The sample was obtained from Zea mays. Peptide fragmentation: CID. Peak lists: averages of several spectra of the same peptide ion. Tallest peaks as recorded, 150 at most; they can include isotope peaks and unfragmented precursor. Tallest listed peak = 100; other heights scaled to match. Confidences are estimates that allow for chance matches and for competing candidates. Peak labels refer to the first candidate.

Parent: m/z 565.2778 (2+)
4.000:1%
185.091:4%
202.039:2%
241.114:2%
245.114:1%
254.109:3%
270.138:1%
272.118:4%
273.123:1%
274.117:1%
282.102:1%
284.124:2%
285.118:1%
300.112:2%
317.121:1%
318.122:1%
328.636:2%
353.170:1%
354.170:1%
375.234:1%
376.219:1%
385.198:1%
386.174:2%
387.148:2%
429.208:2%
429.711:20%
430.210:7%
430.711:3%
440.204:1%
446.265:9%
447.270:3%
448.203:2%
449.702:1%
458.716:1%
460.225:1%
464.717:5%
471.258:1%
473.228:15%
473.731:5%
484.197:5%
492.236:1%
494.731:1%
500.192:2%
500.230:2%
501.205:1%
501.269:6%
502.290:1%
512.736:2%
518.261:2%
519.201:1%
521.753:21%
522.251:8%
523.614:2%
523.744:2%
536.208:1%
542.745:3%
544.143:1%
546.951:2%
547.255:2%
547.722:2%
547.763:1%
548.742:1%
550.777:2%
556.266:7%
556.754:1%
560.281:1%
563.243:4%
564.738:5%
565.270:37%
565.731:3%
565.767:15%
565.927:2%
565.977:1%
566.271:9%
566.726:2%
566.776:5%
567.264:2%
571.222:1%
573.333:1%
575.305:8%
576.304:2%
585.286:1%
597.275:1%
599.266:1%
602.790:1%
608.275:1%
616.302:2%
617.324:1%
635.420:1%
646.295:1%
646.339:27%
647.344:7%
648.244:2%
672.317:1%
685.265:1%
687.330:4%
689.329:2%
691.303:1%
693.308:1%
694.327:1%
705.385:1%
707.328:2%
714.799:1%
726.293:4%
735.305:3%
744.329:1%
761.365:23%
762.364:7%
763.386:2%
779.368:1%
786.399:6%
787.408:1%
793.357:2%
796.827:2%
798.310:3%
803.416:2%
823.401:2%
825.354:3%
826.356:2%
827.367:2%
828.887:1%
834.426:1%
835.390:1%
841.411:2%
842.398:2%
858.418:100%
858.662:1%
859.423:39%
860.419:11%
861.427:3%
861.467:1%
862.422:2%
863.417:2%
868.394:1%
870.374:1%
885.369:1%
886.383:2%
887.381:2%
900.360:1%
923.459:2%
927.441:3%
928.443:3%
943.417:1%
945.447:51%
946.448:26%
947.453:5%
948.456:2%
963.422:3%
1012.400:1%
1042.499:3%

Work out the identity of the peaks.
858.418 [y8], 945.447 [y9], 859.423 [y8 13C], 565.270 [parent^2+], 646.339 [y6], 946.448 [y9 13C], 761.365 [y7], 521.753 [y10^2+], 429.711 [y8^2+], 473.228 [y9^2+], 565.767 [parent^2+ 13C], 860.419 [y8 13C2], 446.265 [y4], 566.271 [parent^2+ 13C2], 522.251 [y10^2+ 13C], 575.305 [y5], 430.210 [y8^2+ 13C], 762.364 [y7 13C], 647.344 [y6 13C], 556.266 [parent-H2O^2+], 947.453 [y9 13C2], 566.776 [parent^2+ 13C3], 464.717 [y9-NH3^2+], 484.197 [b5], 473.731 [y9^2+ 13C], 185.091 [b2], 272.118 [b3], 1042.499 [y10], 447.270 [y4 13C], 430.711 [y8^2+ 13C2], 928.443 [y9-H2O 13C], 861.427 [y8 13C3], 254.109 [b3-H2O], 927.441 [y9-H2O], 387.148 [int DAEA], 576.304 [y5 13C], 284.124 [int PDA], 300.112 [int SPD], 948.456 [y9 13C3], 556.754 [parent-NH3^2+], 868.394 [b9], 385.198 [int AEAI], 273.123 [b3 13C], 282.102 [int SPD-H2O], 597.275 [int PDAEAI]

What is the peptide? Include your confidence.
{"SPSPDAEAISR": "99%"}

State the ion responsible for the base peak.
The peak at m/z 858.418 is the ion y8, which here means the last 8 residues (PDAEAISR), charge 1+.

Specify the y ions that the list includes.
y4, y5, y6, y7, y8, y9 and y10.